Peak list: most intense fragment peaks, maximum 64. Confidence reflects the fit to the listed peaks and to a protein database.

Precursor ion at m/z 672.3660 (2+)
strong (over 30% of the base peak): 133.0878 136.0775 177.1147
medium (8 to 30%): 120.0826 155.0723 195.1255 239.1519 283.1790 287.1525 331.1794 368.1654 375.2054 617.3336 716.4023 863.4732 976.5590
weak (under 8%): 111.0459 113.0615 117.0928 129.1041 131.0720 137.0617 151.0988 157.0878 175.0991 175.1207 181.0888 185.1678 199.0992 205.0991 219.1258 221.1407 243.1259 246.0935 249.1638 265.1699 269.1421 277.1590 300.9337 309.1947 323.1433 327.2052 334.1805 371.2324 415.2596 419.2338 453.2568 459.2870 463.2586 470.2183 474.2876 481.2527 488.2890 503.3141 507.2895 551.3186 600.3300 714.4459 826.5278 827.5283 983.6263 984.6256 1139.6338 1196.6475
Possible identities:
- FGYLFVELAER [secure, 99%]
Chemical formula: C65H94N14O17 | Monoisotopic mass: 1342.6921 Da | Precursor mass error: +18.8 ppm | Intensity explained: 31% | Bonds covered: 9 of 10 | Residues the ladder does not order: A9-E10
Assignments:
120.0826 → immonium F
136.0775 → immonium Y
175.1207 → y1
205.0991 → b2
334.1805 → internal GYL
368.1654 → b3
375.2054 → y3
453.2568 → a4
481.2527 → b4
488.2890 → y4
617.3336 → y5
716.4023 → y6
863.4732 → y7
976.5590 → y8
1139.6338 → y9
1196.6475 → y10

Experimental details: Experimental condition: material: bacterial cells; medium: meat simulation medium; time: exponential growth phase. Proteolysis was carried out with trypsin. The peptide ions were fragmented by HCD; the mass spectrometer was Q Exactive HF-X.